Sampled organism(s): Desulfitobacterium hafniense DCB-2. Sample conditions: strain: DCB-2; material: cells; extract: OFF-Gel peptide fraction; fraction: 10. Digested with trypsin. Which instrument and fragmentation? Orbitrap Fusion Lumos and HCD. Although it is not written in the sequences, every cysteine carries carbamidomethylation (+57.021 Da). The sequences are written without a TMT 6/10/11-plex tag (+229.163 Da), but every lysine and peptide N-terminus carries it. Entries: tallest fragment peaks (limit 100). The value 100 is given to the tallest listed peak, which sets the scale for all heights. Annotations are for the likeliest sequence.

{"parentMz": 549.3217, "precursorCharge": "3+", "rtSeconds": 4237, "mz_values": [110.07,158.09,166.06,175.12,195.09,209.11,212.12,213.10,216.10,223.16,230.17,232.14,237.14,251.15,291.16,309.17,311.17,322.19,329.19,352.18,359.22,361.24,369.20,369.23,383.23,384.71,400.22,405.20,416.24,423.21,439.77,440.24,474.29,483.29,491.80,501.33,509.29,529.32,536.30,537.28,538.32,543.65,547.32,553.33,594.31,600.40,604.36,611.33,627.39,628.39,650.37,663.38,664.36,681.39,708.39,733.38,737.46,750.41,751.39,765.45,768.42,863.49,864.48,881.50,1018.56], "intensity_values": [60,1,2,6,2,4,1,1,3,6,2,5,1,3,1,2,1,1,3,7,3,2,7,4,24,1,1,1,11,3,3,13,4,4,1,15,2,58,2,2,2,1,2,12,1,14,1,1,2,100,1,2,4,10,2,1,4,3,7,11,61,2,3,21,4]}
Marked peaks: 175.12 y(1), 232.14 y(2), 369.20 y(3), 440.24 y(4), 553.33 y(5), 681.39 y(6), 768.42 y(7), 384.71 y(7)++, 881.50 y(8), 1018.56 y(9), 359.22 b(1), 416.24 b(2), 529.32 b(3), 628.39 b(4), 765.45 b(5), 383.23 b(5)++, 439.77 b(6)++, 483.29 b(7)++, 547.32 b(8)++, 158.09 y(1)-NH3, 352.18 y(3)-NH3, 423.21 y(4)-NH3, 536.30 y(5)-NH3, 664.36 y(6)-NH3, 750.41 y(7)-H2O, 751.39 y(7)-NH3, 863.49 y(8)-H2O, 864.48 y(8)-NH3, 474.29 b(7)-H2O++, 538.32 b(8)-H2O++, 501.33 a(3), 600.40 a(4), 737.46 a(5), 543.65 precursor-NH3+++, 195.09 HG internal, 209.11 AH internal, 216.10 SQ internal, 223.16 HI-CO internal, 237.14 VH internal, 251.15 HI internal, 311.17 ISQ-H2O internal, 322.19 LAH internal, 329.19 ISQ internal, 400.22 SQLA internal, 110.07 imm(H), 230.17 tag ion
Sequence: EGLVHISQLAHGR
Posterior probability: 0.99
Explained intensity: 94%
Cleavages seen: 12 of 12
Protein: Polyribonucleotide nucleotidyltransferase (pnp, B8FR00)
Residues: 657-669
Precursor neutral mass: 1644.943 Da
Order taken from the database: none